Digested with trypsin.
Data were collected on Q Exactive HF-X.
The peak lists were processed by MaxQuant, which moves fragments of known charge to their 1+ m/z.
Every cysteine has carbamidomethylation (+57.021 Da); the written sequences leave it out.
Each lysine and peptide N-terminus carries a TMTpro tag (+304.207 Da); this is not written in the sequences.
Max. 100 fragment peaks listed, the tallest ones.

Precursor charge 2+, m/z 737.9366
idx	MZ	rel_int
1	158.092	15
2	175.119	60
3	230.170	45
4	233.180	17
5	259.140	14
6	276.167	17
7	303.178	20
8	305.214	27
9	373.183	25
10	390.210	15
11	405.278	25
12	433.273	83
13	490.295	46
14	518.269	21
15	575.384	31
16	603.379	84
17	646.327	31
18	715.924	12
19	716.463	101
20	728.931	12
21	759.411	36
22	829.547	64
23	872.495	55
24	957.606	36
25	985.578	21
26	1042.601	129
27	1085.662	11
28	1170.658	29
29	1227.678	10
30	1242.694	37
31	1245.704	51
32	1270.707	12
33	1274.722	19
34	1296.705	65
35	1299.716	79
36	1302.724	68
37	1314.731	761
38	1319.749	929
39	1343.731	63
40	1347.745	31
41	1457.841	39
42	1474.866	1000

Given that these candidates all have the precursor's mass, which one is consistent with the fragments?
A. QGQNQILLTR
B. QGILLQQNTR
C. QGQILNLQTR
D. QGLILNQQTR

B
Counting the matched b and y ions gives 6 for A, 16 for B, 6 for C and 12 for D.

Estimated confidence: very strong
What each peak is: {"y1": 175.119, "y2": 276.167, "y3": 390.210, "y4": 518.269, "y5": 646.327, "y6": 759.411, "y7": 872.495, "y8": 985.578, "y9": 1042.601, "b1": 433.273, "b2": 490.295, "b3": 603.379, "b4": 716.463, "b5": 829.547, "b6": 957.606, "b7": 1085.662, "y1-NH3": 158.092, "y2-NH3": 259.140, "y3-NH3": 373.183, "a1": 405.278, "a3": 575.384, "prec-H2O²⁺": 728.931, "prec": 1474.866, "tag ion": 305.214}